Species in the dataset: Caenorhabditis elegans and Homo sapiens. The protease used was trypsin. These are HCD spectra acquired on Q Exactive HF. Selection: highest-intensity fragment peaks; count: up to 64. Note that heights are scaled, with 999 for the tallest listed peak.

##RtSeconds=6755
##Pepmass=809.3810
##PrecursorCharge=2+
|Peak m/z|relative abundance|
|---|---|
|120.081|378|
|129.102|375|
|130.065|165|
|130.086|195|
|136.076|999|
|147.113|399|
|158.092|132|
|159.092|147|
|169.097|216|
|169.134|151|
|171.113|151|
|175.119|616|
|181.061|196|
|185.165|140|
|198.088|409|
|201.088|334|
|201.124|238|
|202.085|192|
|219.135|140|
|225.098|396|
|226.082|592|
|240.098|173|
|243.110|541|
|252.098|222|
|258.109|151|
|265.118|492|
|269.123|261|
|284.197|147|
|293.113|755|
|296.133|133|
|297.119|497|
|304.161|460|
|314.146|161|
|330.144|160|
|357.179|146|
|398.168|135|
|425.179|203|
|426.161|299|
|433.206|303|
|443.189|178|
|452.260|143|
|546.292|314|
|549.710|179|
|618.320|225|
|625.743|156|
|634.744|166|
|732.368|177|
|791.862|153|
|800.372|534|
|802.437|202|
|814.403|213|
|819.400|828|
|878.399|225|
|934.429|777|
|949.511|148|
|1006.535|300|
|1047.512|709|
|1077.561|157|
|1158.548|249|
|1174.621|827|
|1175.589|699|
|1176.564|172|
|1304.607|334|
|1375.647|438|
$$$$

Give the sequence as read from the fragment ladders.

The precursor's neutral mass is 1616.747 Da, given m/z 809.3810 and charge 2+.

y ladder, read from the C-terminal end, beginning with water plus a proton (19.018):
y1 175.119: +156.101 = R
y2 304.161: +129.042 = E
y3 433.206: +129.045 = E
y4 546.292: +113.086 = L/I
y5 732.368: +186.076 = W
y6 819.400: +87.032 = S
y7 934.429: +115.029 = D
y8 1047.512: +113.083 = L/I
y10 1304.607: +257.095 = perhaps C(+57.02) + P, or E + Q (order unknown)
y11 1375.647: +71.040 = A
Last y ion to whole peptide (MH+): 242.11 = perhaps E + L/I, or N + Q (order unknown)

b ions: N-terminus first, starting mass one proton (1.007):
b2 243.110: +242.103 = perhaps N + Q (order unknown)
b3 314.146: +71.036 = A
b4 443.189: +129.043 = E

Between the cleavages of b 443.189 and y 1047.512, by the precursor mass: 128.06 = Q

The steps fix (242.103 Da)AEQLDSWLEER, where a mass stands for residues that they leave open. Each L may be isoleucine.

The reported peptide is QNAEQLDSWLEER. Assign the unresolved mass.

242.103 Da is QN, whose residues add up to 242.102.
Calculated mass 1616.743 Da; observed 1616.747 Da.

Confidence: 99%
Identified fragments: 158.092: y1-NH3, 159.092: immonium W, 175.119: y1, 201.088: int. AE, 225.098: b2-H2O, 226.082: b2-NH3, 240.098: int. EQ-H2O, 243.110: b2, 258.109: int. EQ, 296.133: b3-H2O, 297.119: b3-NH3, 304.161: y2, 314.146: b3, 357.179: int. QLD, 425.179: b4-H2O, 426.161: b4-NH3, 433.206: y3, 443.189: b4, 546.292: y4, 732.368: y5, 800.372: parent-H2O^2, 819.400: y6, 934.429: y7, 1047.512: y8, 1158.548: y9-NH3, 1304.607: y10, 1375.647: y11